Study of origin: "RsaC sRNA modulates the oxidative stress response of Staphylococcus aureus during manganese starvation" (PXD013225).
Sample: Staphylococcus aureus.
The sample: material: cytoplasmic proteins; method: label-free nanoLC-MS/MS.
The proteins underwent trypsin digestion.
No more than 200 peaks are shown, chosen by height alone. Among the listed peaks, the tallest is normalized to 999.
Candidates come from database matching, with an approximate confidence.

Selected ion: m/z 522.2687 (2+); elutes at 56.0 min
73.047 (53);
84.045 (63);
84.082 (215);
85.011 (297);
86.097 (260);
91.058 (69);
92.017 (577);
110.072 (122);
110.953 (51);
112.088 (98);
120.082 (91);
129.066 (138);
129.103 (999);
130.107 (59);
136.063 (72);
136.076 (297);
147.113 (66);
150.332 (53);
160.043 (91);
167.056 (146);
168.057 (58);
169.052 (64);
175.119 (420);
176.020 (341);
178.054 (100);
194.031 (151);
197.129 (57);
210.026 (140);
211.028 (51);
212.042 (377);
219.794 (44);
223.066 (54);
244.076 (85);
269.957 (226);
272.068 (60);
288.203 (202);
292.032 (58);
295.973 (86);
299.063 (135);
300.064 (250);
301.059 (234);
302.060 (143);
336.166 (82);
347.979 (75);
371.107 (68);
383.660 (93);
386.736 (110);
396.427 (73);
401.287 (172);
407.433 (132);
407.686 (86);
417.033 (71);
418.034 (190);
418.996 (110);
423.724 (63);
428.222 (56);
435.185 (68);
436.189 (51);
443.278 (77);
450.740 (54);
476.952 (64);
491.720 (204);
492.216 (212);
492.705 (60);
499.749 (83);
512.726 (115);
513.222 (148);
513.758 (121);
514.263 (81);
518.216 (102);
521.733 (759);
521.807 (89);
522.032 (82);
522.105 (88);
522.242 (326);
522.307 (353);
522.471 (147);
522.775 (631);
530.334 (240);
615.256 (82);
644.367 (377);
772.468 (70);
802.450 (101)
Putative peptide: (-17.03)-QC(+57.02)KNELLR - firm, 99%
Mods: cyclisation to pyroglutamate on the N-terminus and carbamidomethylation on C2; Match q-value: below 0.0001; Precursor neutral mass: 1042.523 Da
Annotated peaks:
a1: 84.045
imm(K-17): 84.082
imm(L/I): 86.097
imm(R-17): 112.088
y1: 175.119
a2: 244.076
b2: 272.068
y2: 288.203
y6^2: 386.736
y3: 401.287
precursor-17^2: 513.758
precursor-17^2 13C: 514.263
y4: 530.334
y5: 644.367
y6: 772.468